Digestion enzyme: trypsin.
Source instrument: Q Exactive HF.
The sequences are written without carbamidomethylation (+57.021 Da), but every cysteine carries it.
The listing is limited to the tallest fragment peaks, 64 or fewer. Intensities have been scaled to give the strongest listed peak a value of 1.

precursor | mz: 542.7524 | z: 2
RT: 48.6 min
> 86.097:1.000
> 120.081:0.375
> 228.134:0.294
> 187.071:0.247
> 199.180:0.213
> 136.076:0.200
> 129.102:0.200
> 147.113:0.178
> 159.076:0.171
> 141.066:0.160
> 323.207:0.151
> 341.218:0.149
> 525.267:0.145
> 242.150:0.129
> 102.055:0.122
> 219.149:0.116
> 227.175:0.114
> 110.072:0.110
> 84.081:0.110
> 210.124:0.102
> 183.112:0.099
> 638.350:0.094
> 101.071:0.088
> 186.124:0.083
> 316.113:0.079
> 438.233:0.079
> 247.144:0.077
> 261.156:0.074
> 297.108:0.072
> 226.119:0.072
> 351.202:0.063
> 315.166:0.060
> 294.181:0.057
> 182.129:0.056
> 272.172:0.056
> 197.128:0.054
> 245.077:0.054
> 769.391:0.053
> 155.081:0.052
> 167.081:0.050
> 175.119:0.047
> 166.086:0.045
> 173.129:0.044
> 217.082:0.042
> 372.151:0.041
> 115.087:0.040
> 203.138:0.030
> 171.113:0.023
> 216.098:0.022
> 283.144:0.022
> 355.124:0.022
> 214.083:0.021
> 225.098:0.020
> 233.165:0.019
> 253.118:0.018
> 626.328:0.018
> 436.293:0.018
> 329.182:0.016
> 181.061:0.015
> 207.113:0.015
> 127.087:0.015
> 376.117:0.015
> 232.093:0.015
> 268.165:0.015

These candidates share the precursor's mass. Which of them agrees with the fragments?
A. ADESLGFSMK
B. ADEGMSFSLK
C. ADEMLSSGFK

ADEMLSSGFK, choice C. Matched fragment ions of the b and y series: 4 for A, 4 for B and 9 for C.

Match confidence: 0.99
Ion assignments:
| m/z | ion |
|---|---|
| 84.081 | K-NH3 immonium |
| 86.097 | L/I immonium |
| 102.055 | E immonium |
| 120.081 | F immonium |
| 129.102 | y1-H2O |
| 147.113 | y1 |
| 159.076 | a2 |
| 187.071 | b2 |
| 214.083 | internal SSG-H2O |
| 217.082 | internal DE-CO |
| 232.093 | internal SSG |
| 245.077 | internal DE |
| 294.181 | y2 |
| 316.113 | b3 |
| 351.202 | y3 |
| 376.117 | internal DEM |
| 438.233 | y4 |
| 525.267 | y5 |
| 638.350 | y6 |
| 769.391 | y7 |